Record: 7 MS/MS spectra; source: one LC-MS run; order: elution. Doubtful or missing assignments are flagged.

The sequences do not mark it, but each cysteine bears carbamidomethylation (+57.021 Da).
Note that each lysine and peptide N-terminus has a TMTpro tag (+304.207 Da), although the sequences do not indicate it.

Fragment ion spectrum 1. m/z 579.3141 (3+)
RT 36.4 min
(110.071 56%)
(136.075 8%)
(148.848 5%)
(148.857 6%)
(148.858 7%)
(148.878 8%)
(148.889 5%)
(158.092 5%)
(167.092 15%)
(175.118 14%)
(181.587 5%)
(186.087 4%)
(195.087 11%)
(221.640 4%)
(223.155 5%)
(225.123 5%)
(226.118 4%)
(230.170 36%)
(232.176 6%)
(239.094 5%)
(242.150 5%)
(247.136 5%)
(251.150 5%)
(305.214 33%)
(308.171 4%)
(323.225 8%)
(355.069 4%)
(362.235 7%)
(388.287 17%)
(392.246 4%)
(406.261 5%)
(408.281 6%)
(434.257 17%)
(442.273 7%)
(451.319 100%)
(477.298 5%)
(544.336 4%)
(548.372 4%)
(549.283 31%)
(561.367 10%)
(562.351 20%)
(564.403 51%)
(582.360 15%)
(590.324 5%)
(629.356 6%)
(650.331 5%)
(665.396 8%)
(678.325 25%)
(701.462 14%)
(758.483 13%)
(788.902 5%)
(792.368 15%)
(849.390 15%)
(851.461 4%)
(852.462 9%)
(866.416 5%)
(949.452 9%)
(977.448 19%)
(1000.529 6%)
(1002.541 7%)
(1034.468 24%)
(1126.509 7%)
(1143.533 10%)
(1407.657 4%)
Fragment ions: 451.319 = y1, 564.403 = y2, 701.462 = y3, 758.483 = y4, 434.257 = b1, 549.283 = b2, 678.325 = b3, 792.368 = b4, 849.390 = b5, 977.448 = b6, 1034.468 = b7, 406.261 = a1, 650.331 = a3, 949.452 = a6, 158.092 = internal GQ-CO, 167.092 = internal GH-CO, 186.087 = internal GQ, 195.087 = internal GH, 223.155 = internal HL-CO, 251.150 = internal HL, 308.171 = internal GHL, 110.071 = immonium H, 305.214 = intact tag
Proposed peptides:
1. EDENGQGHLK at M+1 - high
Share of listed intensity explained: 61%
Backbone bonds with an ion: 9 of 9
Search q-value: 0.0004
Protein: Phosphorylated adapter RNA export protein (Phax, Q9JJT9)
Order taken from the database: none

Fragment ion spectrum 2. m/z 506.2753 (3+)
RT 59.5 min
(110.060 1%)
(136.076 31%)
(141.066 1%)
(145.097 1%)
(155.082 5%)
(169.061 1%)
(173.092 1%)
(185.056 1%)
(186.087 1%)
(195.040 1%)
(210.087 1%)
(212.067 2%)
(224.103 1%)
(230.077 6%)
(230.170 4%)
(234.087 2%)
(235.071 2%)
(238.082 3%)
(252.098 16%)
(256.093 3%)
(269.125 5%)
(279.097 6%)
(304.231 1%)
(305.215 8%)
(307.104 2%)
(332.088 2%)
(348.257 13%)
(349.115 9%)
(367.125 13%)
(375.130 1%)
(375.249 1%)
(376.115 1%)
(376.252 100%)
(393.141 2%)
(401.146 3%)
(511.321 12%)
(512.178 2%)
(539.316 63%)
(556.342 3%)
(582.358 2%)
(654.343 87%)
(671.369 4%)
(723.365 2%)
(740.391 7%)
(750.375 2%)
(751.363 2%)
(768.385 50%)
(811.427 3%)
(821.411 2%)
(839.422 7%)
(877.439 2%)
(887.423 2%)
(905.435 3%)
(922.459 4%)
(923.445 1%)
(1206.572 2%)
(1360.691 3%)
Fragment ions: 305.215 = intact tag
Proposed peptides:
1. DDSPDLPK plus a sodium ion in place of a proton (+21.982 Da), site not determined - very low

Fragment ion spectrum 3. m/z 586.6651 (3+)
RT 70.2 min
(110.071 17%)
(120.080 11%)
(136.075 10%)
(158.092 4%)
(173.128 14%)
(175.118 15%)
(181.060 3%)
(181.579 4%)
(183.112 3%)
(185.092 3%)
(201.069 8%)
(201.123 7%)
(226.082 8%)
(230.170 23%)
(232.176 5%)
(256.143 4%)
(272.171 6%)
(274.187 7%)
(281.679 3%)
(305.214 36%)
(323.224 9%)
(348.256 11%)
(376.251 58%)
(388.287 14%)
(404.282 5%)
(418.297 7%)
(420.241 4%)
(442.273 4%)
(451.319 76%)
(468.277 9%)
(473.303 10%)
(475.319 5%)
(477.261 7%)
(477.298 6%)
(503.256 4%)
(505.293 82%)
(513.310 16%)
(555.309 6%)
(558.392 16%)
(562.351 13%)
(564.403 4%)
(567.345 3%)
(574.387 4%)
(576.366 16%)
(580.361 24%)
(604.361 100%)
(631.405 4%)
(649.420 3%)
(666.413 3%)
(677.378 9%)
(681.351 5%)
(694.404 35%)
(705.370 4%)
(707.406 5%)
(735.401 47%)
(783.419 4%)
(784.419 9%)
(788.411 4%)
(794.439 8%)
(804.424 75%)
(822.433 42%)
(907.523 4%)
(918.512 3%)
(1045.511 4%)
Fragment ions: 451.319 = y1, 580.361 = y2, 694.404 = y3, 468.277 = y5²⁺, 376.251 = b1, 505.293 = b2, 604.361 = b3, 735.401 = b4, 822.433 = b5, 562.351 = y2-H2O, 281.679 = y2-H2O²⁺, 677.378 = y3-NH3, 918.512 = y5-NH3, 804.424 = b5-H2O, 348.256 = a1, 477.298 = a2, 576.366 = a3, 707.406 = a4, 794.439 = a5, 173.128 = internal SL-CO, 183.112 = internal SL-H2O, 201.123 = internal SL, 305.214 = intact tag
Proposed peptides:
1. AEVMSLQNEK at M+1 - high
Share of listed intensity explained: 70%
Backbone bonds with an ion: 8 of 9
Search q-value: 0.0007
Protein: DNA repair protein RAD50 (Rad50, P70388)
Order taken from the database: L6-Q7

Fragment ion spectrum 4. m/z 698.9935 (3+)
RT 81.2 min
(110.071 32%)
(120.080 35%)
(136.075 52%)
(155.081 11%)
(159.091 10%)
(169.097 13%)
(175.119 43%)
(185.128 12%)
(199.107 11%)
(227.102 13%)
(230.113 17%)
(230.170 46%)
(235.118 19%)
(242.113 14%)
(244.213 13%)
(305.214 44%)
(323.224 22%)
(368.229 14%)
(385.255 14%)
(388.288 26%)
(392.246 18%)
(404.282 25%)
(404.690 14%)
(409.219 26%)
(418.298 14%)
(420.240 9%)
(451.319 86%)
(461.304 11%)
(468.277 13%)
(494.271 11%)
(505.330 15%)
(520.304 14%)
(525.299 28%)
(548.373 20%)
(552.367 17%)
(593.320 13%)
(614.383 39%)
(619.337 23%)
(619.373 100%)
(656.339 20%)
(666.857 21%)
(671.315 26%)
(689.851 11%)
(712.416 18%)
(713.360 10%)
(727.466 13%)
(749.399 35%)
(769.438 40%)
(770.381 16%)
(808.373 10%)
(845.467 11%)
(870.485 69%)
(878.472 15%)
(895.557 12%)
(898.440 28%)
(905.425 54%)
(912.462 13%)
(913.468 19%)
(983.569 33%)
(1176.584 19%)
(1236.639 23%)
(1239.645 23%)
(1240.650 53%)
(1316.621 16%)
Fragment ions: 175.119 = y1, 409.219 = y3, 671.315 = y5, 808.373 = y6, 404.690 = y6²⁺, 905.425 = y7, 468.277 = b1, 525.299 = b2, 656.339 = b3, 713.360 = b4, 770.381 = b5, 898.440 = b6, 110.071 = immonium H, 120.080 = immonium F, 136.075 = immonium Y, 305.214 = intact tag
Proposed peptides:
1. YGMGGQYEPHFDFSR - high
Error: -0.2 ppm
Share of listed intensity explained: 29%
Backbone bonds with an ion: 11 of 14
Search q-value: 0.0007
Protein: Prolyl 4-hydroxylase subunit alpha-2 (P4ha2, Q60716)
Order taken from the database: Y7-E8, F11-D12, F13-S14

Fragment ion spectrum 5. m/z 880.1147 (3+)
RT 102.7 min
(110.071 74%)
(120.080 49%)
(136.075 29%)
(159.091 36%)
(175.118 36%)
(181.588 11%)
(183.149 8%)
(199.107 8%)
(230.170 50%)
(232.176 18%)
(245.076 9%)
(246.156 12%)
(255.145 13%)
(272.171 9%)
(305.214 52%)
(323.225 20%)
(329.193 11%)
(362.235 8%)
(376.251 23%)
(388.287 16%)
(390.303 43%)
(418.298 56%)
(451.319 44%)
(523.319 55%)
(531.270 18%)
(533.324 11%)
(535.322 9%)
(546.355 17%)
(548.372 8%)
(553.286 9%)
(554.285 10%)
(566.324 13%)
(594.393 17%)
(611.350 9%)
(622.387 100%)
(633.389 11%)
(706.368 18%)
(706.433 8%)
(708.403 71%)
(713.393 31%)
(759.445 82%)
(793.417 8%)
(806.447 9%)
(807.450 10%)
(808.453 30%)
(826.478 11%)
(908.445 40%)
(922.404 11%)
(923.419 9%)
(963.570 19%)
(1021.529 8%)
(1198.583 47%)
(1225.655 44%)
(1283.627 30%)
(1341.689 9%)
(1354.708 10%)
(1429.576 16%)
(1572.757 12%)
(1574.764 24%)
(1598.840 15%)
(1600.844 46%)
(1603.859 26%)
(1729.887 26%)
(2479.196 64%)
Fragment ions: 451.319 = y1, 611.350 = y2, 708.403 = y3, 963.570 = y5, 1225.655 = y7, 1354.708 = y8, 1729.887 = y11, 418.298 = b1, 546.355 = b2, 633.389 = b3, 793.417 = b4, 908.445 = b5, 1021.529 = b6, 1283.627 = b8, 390.303 = a1, 120.080 = immonium F, 305.214 = intact tag
Proposed peptides:
1. LQSCDLFDEFDRVPCK at M+1 - high
Share of listed intensity explained: 32%
Backbone bonds with an ion: 12 of 15
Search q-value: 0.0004
Protein: Type 2 lactosamine alpha-2,3-sialyltransferase (St3gal6, Q8VIB3)
Order taken from the database: F7-D8, F10-D11, R12-V13

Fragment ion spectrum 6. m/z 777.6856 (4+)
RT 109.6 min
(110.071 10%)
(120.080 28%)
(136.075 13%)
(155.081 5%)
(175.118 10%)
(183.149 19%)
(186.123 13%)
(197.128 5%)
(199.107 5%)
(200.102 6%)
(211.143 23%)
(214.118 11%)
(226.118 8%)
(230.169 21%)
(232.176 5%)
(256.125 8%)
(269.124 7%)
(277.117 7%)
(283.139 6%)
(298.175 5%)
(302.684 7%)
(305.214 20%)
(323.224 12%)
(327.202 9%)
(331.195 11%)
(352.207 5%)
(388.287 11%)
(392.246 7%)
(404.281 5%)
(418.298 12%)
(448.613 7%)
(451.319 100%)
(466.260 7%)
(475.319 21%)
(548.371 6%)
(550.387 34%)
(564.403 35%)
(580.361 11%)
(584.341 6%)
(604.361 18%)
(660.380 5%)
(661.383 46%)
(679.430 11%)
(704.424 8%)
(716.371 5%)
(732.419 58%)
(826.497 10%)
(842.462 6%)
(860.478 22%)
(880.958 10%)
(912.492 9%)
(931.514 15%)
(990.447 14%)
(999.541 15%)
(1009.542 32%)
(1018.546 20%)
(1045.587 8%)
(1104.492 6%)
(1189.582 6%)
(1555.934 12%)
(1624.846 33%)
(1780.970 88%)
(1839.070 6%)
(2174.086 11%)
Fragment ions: 451.319 = y1, 564.403 = y2, 842.462 = y13²⁺, 1780.970 = y14, 1045.587 = y17²⁺, 475.319 = b2, 604.361 = b3, 661.383 = b4, 732.419 = b5, 860.478 = b6, 931.514 = b7, 1018.546 = b8, 704.424 = a5, 155.081 = internal PG, 183.149 = internal PL-CO, 197.128 = internal VP, 200.102 = internal AQ, 211.143 = internal PL, 226.118 = internal PGA, 283.139 = internal PGAG, 298.175 = internal SPL, 305.214 = intact tag
Proposed peptides:
1. GIEGAQASPLVPGAGEIINTDNIIK, carrying a sodium ion in place of a proton (+21.982 Da) at an undetermined site - low

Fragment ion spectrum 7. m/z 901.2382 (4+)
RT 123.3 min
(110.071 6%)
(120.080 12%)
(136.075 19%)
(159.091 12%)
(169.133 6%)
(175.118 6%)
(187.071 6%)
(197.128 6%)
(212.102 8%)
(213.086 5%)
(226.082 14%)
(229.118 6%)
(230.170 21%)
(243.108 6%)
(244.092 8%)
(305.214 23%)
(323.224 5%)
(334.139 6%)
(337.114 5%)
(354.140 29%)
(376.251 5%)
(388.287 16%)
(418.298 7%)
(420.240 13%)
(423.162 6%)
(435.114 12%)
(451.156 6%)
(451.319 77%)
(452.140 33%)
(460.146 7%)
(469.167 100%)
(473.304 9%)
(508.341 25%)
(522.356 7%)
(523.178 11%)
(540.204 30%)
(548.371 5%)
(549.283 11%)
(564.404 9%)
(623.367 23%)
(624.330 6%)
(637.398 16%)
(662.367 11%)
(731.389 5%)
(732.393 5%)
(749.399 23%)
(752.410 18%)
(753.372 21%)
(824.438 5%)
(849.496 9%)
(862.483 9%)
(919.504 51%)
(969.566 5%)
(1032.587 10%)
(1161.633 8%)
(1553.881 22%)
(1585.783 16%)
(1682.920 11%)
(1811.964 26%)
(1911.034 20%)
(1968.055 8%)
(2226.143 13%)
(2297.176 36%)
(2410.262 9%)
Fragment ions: 451.319 = y1, 637.398 = y2, 549.283 = b2, 662.367 = b3, 749.399 = b4, 862.483 = b5, 919.504 = b6, 1032.587 = b7, 1161.633 = b8, 731.389 = b4-H2O, 159.091 = immonium W, 305.214 = intact tag, 732.393 = b4-H2O isotope
Proposed peptides:
1. EDLSLGLETQWLKDELESGPN[+0.9840]WK at M+1 - low
2. EDLSLGLETQ[+0.9840]WLKDELESGPNWK at M+1 - very low

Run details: This sample is of Mus musculus origin. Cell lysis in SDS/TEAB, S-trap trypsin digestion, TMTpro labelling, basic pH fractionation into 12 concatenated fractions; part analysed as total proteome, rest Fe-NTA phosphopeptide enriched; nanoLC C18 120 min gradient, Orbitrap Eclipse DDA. Peptides were generated by digestion with trypsin.